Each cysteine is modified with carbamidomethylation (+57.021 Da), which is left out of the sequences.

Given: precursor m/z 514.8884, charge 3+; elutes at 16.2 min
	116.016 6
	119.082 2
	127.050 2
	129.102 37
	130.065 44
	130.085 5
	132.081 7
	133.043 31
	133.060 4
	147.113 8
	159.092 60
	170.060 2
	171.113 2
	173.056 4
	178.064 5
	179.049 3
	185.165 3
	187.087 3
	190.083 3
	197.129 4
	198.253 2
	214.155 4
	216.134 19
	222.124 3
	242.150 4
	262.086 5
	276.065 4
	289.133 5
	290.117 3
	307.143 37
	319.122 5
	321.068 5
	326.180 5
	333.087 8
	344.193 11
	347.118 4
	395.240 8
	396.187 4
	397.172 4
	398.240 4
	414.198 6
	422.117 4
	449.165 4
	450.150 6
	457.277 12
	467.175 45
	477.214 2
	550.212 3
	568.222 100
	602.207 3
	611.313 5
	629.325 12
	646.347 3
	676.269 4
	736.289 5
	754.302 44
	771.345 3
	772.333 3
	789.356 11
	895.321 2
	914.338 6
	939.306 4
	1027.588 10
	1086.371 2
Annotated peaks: y1 at 147.113; y2 at 307.143; y3 at 467.175; y4 at 568.222; y5 at 754.302; y6 at 914.338; y8 at 1086.371; b2 at 216.134; b3 at 344.193; b4 at 457.277; b6 at 629.325; b7 at 789.356; y1-18 at 129.102; y1-17 at 130.085; y2-18 at 289.133; y2-17 at 290.117; y3-18 at 449.165; y3-17 at 450.150; y4-18 at 550.212; y5-18 at 736.289; b3-18 at 326.180; b6-18 at 611.313; b7-18 at 771.345; b7-17 at 772.333; int. LG at 171.113; int. GD at 173.056; int. QL-28 at 214.155; int. QL at 242.150; int. TC at 262.086; int. DC at 276.065; int. CW-28 at 319.122; int. CC at 321.068; int. GDC at 333.087; int. CW at 347.118; int. QLGD at 414.198; int. TCC at 422.117; immonium C(cam) at 133.043; immonium W at 159.092
Call: SKQLGDCWTCCK (prob. 99%)
Chemical formula: C62H99N19O21S3; Calculated monoisotopic mass: 1541.6425 Da; Species: Sordaria macrospora; Measured neutral mass: 1541.643 Da; Peptide ends: one end was not made by the enzyme; Order not shown by the fragments: S1-K2, G5-D6

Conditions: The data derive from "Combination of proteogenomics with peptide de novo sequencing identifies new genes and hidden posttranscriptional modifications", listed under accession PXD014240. Organism(s): Sordaria macrospora. Recorded for this sample: strain: R19027 (wild type); genotype: wild type; genome: PRJNA391581; material: mycelium; time: 7 days; medium: BMM liquid medium; method: trypsin digestion, pH 8. The sample was digested using trypsin.